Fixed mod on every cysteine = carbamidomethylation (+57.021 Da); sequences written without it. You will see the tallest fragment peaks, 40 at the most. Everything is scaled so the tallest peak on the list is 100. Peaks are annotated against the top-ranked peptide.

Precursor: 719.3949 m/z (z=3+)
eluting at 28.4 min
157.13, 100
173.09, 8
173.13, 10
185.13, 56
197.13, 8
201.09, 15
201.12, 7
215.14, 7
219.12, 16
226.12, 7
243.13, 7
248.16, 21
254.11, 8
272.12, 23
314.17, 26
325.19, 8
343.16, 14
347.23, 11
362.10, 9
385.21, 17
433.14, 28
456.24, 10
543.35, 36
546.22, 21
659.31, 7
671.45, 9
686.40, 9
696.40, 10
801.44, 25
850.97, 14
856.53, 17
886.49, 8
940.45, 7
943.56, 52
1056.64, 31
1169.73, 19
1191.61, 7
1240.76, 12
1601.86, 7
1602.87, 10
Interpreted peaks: 248.16 -> y2, 347.23 -> y3, 543.35 -> y5, 671.45 -> y6, 856.53 -> y8, 943.56 -> y9, 1056.64 -> y10, 1169.73 -> y11, 1240.76 -> y12, 686.40 -> y13^2+, 1601.86 -> y15, 801.44 -> y15^2+, 850.97 -> y16^2+, 886.49 -> y17^2+, 185.13 -> b2, 314.17 -> b3, 385.21 -> b4, 456.24 -> b5, 215.14 -> y4-NH3^2+, 157.13 -> a2, 173.09 -> EA-CO internal, 173.13 -> IS-CO internal, 197.13 -> PV internal, 201.09 -> EA internal, 201.12 -> IS internal, 243.13 -> IE internal, 254.11 -> EAA-H2O internal, 272.12 -> EAA internal, 362.10 -> N[+0.9840]DM internal, 433.14 -> N[+0.9840]DMA internal, 1602.87 -> y15 iso1
Rank 1: AIEAAVN[+0.9840]DMALISGQKPVVTK
Confidence: 0.98
Close rivals: none
Modifications: deamidation on N7
Calculated monoisotopic mass: 2155.1559 Da
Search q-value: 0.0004

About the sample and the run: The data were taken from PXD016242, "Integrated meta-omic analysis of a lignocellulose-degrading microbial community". Sample conditions: organism: SEM1b microbial consortium (Ruminiclostridium thermocellum, Coprothermobacter proteolyticus, Methanothermobacter thermautotrophicus and others); material: cells from culture; medium: spruce cellulose medium; time: 13 h. The proteins had been digested by trypsin. Acquisition: HCD on Q Exactive.